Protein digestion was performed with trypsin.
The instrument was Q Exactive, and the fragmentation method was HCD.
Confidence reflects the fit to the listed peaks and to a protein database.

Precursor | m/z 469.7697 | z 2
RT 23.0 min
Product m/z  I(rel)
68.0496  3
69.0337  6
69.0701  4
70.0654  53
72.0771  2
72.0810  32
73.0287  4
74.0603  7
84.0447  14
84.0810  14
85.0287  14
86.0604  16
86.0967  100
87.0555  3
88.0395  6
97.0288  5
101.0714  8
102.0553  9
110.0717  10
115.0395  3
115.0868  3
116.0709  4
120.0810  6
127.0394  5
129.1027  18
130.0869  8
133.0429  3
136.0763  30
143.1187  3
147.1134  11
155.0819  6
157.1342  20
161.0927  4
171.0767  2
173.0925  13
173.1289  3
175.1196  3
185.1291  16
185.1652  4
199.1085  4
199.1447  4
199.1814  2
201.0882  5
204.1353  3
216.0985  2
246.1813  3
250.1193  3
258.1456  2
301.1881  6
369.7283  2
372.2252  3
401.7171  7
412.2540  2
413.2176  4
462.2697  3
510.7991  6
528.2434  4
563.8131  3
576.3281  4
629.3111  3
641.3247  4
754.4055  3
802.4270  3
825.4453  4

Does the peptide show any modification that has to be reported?
Negative.

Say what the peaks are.
147.1134 = y1+ +K, 413.2176 = y3+ +HE, 528.2434 = y4+ +D, 641.3247 = y5+ +L, 754.4055 = y6+ +I, 825.4453 = y7+ +A, 185.1291 = b2+ +IA, 129.1027 = y1-H2O+, 130.0869 = y1-NH3+, 258.1456 = y2-H2O+, 157.1342 = a2+, 84.0447 = immonium E-H2O, 84.0810 = immonium K-NH3, 86.0967 = immonium L/I, 88.0395 = immonium D, 102.0553 = immonium E, 110.0717 = immonium H

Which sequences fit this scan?
IAILDHEK
Estimated confidence: very high
Runners-up: none in contention

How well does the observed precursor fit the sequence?
Theoretical m/z = 469.7689, thus error = +1.7 ppm.

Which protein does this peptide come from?
glucose-6-phosphate 1-epimerase (At5g57330, A0A178UC08, Arabidopsis thaliana), residues 222 to 229; the same sequence is also encoded elsewhere (other genes: 6).

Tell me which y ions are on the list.
y1, y3, y4, y5, y6 and y7.

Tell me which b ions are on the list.
b2.